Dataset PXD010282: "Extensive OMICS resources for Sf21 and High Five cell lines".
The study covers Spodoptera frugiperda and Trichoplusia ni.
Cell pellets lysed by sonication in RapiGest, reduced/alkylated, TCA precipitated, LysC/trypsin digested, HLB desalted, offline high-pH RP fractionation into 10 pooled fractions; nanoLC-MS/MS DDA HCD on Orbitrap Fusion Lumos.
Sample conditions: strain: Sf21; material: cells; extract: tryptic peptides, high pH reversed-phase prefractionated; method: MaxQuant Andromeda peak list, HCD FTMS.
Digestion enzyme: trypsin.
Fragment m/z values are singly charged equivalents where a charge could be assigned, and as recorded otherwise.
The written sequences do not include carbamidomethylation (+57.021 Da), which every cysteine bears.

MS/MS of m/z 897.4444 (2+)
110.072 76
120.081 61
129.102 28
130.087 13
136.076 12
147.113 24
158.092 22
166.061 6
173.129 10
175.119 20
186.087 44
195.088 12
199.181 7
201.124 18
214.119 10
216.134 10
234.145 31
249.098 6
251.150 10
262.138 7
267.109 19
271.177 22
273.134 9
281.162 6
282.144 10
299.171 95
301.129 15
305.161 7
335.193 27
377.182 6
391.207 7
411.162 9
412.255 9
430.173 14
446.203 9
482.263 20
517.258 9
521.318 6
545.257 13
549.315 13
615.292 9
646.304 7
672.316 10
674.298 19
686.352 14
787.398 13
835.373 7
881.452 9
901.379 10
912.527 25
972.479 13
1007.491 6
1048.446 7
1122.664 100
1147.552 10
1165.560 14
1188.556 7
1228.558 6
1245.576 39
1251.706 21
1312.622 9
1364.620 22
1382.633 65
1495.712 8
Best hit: NALIHGTDNATGFFTSK
Match confidence: 0.99
Mods: none
Molecular formula: C79H120N22O26
Calculated mass: 1792.8744 Da
Mass error: -0.1 ppm
Matched intensity: 65%
Bonds covered: 13 of 16
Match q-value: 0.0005
Stretches of unproven order: N1-A2, T7-D8, N9-A10
Marked peaks: 110.072: imm H; 120.081: imm F; 129.102: y1-H2O; 130.087: y1-NH3; 147.113: y1; 158.092: a2; 186.087: b2; 195.088: internal-HG; 216.134: y2-H2O; 234.145: y2; 251.150: internal-IH; 271.177: a3; 281.162: b3-H2O; 282.144: b3-NH3; 299.171: b3; 335.193: y3; 377.182: internal-ATGF; 411.162: internal-HGTD; 412.255: b4; 482.263: y4; 521.318: a5; 549.315: b5; 686.352: y6; 787.398: y7; 972.479: y9; 1007.491: b10; 1147.552: b12-H2O; 1165.560: b12; 1188.556: y11; 1228.558: y12-NH3; 1245.576: y12; 1312.622: b13; 1364.620: y13-H2O; 1382.633: y13; 1495.712: y14